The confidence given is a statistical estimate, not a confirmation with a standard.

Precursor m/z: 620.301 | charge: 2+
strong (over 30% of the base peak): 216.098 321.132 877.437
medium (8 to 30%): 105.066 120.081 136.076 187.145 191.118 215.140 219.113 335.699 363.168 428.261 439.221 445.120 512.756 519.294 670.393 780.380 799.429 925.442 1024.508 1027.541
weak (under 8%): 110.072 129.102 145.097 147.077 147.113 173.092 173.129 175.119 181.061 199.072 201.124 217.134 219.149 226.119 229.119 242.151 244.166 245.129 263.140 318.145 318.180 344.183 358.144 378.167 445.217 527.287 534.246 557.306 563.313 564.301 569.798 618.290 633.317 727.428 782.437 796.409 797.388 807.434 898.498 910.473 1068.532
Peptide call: SQFPFVC[Carbamidomethyl]QAR (high, 99%)
Chemical formula: C55H82N16O15S
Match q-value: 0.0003
Protein's organism: Rattus norvegicus
Precursor neutral mass: 1238.587 Da
Order not fixed by the main ion series: S1-Q2, C7-A9
Fragment matches: 175.12 = y1; 534.25 = y4; 633.32 = y5; 780.38 = y6; 877.44 = y7; 439.22 = y7++; 1024.51 = y8; 512.76 = y8++; 216.10 = b2; 363.17 = b3; 199.07 = b2-NH3; 120.08 = imm F

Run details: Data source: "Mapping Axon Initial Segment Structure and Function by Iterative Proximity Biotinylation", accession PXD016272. The sample analysed here came from Rattus norvegicus. The study maps the proteome of the neuronal axon initial segment by proximity biotinylation in cultured rat hippocampal neurons. BirA* was fused to NF186, Ndel1 or Trim46 to target membrane, cytosolic and microtubule compartments, with a non-targeted mutant (NF186 lacking FIGQY) or a reversed fusion orientation as comparison. Biotinylated proteins were captured on streptavidin and quantified by spectral counts. The peptides result from digestion with trypsin. MS2 fragmentation method: HCD.